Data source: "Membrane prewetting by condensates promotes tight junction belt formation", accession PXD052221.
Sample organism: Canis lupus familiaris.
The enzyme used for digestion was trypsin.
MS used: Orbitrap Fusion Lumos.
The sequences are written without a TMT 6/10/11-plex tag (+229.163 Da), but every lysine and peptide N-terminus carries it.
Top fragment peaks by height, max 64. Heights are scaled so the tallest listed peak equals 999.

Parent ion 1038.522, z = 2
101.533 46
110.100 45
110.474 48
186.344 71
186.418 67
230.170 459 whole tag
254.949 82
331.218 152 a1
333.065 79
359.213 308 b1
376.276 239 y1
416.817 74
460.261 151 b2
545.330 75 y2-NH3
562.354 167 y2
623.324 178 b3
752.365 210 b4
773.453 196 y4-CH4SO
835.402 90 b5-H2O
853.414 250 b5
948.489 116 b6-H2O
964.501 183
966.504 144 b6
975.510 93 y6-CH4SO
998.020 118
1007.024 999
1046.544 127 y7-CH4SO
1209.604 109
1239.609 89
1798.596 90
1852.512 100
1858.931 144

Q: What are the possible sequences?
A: ETYETLASDM(ox)QWK (0.99)